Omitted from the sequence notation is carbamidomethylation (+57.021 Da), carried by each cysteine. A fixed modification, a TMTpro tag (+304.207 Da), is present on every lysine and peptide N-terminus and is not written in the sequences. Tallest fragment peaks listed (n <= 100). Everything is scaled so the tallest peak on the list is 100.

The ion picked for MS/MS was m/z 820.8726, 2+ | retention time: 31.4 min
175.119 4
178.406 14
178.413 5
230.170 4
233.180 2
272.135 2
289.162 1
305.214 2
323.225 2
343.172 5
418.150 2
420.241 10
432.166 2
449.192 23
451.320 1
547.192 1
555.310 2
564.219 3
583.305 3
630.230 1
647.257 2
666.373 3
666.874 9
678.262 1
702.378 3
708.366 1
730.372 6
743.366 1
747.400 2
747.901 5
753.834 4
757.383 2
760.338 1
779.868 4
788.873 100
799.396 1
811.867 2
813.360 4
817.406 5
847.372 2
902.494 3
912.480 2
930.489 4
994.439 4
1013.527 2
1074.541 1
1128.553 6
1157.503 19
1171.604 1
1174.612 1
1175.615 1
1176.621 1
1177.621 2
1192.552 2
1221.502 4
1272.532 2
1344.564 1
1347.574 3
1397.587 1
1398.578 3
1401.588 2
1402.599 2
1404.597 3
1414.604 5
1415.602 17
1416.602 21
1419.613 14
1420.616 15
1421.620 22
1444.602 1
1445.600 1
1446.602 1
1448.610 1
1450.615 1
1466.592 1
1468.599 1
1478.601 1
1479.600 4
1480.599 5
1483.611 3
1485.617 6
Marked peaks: 175.119 (y1), 272.135 (y2-17), 289.162 (y2), 305.214 (cleaved tag), 420.241 (b1), 432.166 (y3-17), 449.192 (y3), 547.192 (y4-17), 555.310 (a2), 564.219 (y4), 583.305 (b2), 647.257 (y5-64), 702.378 (a3), 730.372 (b3), 760.338 (y6-64), 788.873 (p-64^2), 799.396 (b4-18), 811.867 (p-18^2), 817.406 (b4), 847.372 (y7-64), 902.494 (a5), 912.480 (b5-18), 930.489 (b5), 994.439 (y8-64), 1013.527 (b6-64), 1128.553 (b7-64), 1157.503 (y9-64), 1192.552 (b7), 1221.502 (y9), 1448.610 (b9-18)
Top hit: DYFSLM(+15.99)DCNR [secure]
Modifications: oxidation on M6 | Calculated mass: 1639.7295 Da | Matched intensity: 51% | Bonds covered: 9 of 9 | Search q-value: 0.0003 | From protein: Iron-sulfur cluster co-chaperone protein HscB (HSCB, Q8IWL3) | Position in protein: 72-81 | Taxon: Homo sapiens | Measured neutral mass: 1639.731 Da | Order taken from the database: none

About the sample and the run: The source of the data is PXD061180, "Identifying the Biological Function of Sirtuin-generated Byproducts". The sample was prepared from Homo sapiens. The sample: strain: HCT116; material: cell lysate; extract: soluble fraction after 48-58 °C heat gradient; multiplexed treatments: water control, O-acetyl-ADP-ribose, ADP-ribose, nicotinamide, NAD, AMP (1 mM each). The peptides result from digestion with trypsin. MS/MS on Orbitrap Fusion Lumos, fragmentation by HCD.